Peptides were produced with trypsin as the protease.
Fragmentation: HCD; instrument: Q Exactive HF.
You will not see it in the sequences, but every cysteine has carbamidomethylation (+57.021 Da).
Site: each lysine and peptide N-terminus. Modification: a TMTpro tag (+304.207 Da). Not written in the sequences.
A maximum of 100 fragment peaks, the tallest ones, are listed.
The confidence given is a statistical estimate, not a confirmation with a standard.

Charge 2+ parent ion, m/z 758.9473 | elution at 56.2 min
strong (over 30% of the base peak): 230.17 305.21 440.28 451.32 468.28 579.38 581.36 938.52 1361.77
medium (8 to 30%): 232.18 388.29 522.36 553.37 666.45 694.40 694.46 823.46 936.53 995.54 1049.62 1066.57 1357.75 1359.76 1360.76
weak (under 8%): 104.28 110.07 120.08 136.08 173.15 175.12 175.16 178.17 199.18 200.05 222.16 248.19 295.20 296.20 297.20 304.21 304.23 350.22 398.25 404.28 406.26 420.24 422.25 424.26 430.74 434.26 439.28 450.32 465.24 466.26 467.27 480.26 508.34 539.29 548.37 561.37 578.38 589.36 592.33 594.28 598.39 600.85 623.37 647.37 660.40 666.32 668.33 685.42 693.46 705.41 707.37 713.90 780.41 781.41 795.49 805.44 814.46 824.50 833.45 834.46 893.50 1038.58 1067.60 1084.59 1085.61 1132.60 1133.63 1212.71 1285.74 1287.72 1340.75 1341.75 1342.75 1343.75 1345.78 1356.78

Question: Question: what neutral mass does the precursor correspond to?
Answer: From (m/z − 1.00728) × 2 we get 1515.880 Da.

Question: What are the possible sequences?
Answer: YLIEN[+0.9840]GAK
Certainty: 0.99

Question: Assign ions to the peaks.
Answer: 136.08: imm(Y); 305.21: tag ion; 440.28: a1; 451.32: y1; 468.28: b1; 522.36: y2; 553.37: a2; 561.37: y3-H2O; 579.38: y3; 581.36: b2; 666.45: a3; 694.40: y4; 805.44: y5-H2O; 936.53: y6; 938.52: b5; 995.54: b6; 1038.58: a7; 1049.62: y7; 1066.57: b7

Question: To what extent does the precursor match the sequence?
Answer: Computed m/z 758.9470, giving +0.4 ppm error.